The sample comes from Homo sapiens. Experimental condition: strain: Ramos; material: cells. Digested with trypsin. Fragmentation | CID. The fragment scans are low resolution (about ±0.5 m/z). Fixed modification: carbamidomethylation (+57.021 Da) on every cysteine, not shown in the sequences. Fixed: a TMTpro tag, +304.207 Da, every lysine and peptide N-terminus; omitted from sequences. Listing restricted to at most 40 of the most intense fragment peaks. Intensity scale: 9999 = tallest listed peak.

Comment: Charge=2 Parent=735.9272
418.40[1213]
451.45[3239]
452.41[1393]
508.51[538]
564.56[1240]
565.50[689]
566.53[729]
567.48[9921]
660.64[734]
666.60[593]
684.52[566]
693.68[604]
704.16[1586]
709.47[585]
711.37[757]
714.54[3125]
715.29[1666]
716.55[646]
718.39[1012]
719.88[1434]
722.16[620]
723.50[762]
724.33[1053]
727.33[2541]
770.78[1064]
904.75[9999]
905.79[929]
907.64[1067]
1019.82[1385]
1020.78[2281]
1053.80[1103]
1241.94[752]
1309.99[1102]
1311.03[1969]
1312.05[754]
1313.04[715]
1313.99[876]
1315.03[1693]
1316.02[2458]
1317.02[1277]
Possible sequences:
* FDPNEIK | 0.80
* FDPENIK | 0.10
Matched peaks, assuming the first: y1 at 451.45 | b1 at 452.41 | y2 at 564.56 | b2 at 567.48 | y3 at 693.68 | prec-H2O(2+) at 727.33 | y5 at 904.75 | y5 isotope at 905.79 | b5 at 907.64 | y6 at 1019.82 | b6 at 1020.78